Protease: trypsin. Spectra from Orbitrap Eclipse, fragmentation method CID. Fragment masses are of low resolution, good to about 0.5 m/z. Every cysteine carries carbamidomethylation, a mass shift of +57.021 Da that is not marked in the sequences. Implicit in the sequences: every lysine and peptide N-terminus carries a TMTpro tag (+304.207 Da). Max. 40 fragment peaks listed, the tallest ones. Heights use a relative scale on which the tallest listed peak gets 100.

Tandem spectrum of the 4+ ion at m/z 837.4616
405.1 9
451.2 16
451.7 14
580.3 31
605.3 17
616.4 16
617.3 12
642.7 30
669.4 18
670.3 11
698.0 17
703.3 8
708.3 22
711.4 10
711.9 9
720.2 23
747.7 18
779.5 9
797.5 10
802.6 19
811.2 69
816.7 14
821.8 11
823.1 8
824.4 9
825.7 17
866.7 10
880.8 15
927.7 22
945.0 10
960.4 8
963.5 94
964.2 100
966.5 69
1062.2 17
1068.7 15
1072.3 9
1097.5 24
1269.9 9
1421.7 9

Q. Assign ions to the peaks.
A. y_1 451.2, y_2 580.3, b_3 616.4, b_9 2+ 698.0, y_3 708.3, y_10 2+ 711.4, b_10 2+ 747.7, b_4 779.5, y_11 2+ 927.7, b_11 2+ 963.5, b_7 1068.7, b_14 2+ 1097.5, b_17 2+ 1269.9, y_10 1421.7

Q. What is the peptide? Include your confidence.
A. VVLYSSDYYVKPVASEETQEK
Match probability: 0.99
Next best: none

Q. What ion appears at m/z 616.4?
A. At m/z 616.4: b_3, corresponding to the first 3 residues (VVL), charge 1+.

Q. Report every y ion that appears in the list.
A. y1, y2, y3, y10 and y11.

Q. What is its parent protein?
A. S-arrestin (Sag, P20443), residues 248 to 268.

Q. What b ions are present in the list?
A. b3, b4, b7, b9, b10, b11, b14 and b17.